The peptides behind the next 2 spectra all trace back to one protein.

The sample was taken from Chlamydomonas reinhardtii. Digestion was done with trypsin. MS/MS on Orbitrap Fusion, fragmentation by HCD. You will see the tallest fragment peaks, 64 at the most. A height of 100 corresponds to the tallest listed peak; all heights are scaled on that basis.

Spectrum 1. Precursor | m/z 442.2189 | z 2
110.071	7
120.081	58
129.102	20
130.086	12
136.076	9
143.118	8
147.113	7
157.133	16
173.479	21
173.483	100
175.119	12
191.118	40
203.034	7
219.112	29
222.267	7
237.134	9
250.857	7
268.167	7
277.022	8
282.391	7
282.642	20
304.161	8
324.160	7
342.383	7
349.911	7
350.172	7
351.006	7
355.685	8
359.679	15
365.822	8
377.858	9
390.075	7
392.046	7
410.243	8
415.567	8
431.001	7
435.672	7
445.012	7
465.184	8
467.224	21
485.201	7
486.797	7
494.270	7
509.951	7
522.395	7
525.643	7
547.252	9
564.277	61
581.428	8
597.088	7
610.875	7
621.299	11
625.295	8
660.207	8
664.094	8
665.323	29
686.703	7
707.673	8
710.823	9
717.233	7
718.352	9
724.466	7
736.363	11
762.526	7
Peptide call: FATPYER (0.99)
Matched peaks: 120.081 = imm(F) | 136.076 = imm(Y) | 175.119 = y_1 | 191.118 = a_2 | 219.112 = b_2 | 282.642 = y_4^2 | 304.161 = y_2 | 324.160 = y_5-H2O^2 | 359.679 = y_6-H2O^2 | 467.224 = y_3 | 547.252 = y_4-NH3 | 564.277 = y_4 | 665.323 = y_5 | 718.352 = y_6-H2O | 736.363 = y_6

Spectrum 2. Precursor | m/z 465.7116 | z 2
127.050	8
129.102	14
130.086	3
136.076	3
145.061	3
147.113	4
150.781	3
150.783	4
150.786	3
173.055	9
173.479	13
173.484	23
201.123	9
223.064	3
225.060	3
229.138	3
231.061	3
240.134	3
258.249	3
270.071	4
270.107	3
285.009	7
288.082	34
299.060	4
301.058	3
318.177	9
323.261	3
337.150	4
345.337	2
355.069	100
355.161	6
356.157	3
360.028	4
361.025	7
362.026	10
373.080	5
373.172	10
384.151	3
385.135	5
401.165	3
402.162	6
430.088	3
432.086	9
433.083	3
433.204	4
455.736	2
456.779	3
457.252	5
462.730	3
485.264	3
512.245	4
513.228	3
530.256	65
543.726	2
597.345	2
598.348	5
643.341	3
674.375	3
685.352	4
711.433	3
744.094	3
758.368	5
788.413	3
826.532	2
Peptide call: GDDIPDGNK (0.99)
Matched peaks: 129.102 = y_1-H2O | 130.086 = y_1-NH3 | 145.061 = a_2 | 147.113 = y_1 | 173.055 = b_2 | 270.071 = b_3-H2O | 270.107 = PDG internal | 288.082 = b_3 | 318.177 = y_3 | 373.172 = a_4 | 384.151 = PDGN internal | 401.165 = b_4 | 433.204 = y_4 | 512.245 = y_5-H2O | 513.228 = y_5-NH3 | 530.256 = y_5 | 643.341 = y_6 | 758.368 = y_7

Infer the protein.
Calcineurin-like phosphoesterase domain-containing protein (CHLRE_03g185200v5, A8IRJ2).

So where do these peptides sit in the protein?
GDDIPDGNK (281-289), FATPYER (314-320).

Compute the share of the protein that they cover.
4% of the protein: 16 of 414 residues.